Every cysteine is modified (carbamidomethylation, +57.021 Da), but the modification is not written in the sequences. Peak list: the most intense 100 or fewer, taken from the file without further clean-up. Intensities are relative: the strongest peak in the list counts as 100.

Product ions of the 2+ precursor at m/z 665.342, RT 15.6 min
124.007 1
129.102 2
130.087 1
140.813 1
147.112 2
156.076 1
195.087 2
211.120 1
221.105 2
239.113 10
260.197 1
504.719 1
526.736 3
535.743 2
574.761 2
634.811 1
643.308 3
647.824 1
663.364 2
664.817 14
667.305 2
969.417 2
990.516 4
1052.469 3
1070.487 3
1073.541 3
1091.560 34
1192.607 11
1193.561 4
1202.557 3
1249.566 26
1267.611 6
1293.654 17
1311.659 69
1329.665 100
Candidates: {"HTTGGNVTSNTIK": "firm, 99%"}
Share of listed intensity explained: 55%; Precursor neutral mass: 1328.669 Da; Order not shown by the fragments: G4-V7, T8-T11
Interpreted peaks:
| m/z | ion |
|---|---|
| 147.11 | y1 |
| 260.20 | y2 |
| 663.36 | y6 |
| 990.52 | y10 |
| 1091.56 | y11 |
| 1192.61 | y12 |
| 239.11 | b2 |
| 667.31 | b7 |
| 1070.49 | b11 |
| 535.74 | b11²⁺ |
| 129.10 | y1-H2O |
| 130.09 | y1-NH3 |
| 1073.54 | y11-H2O |
| 221.11 | b2-H2O |
| 1052.47 | b11-H2O |
| 526.74 | b11-H2O²⁺ |
| 211.12 | a2 |
| 1329.67 | precursor |

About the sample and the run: The sample comes from Drosophila melanogaster. Affinity purification coupled to mass spectrometry was used to identify proteins associated with four Polycomb Response Element DNA-binding factors (Combgap, Psq, Zeste and Adf1) in Drosophila. Nuclear extracts from S2 cells were immunoprecipitated with polyclonal antibodies against each factor or with non-immune rabbit IgG as a control, each in triplicate. The sample: strain: S2 cells; material: nuclear extract; extract: immunoprecipitation eluate. Proteins were subjected to digestion with trypsin. What were the spectra measured on? Orbitrap Fusion Lumos.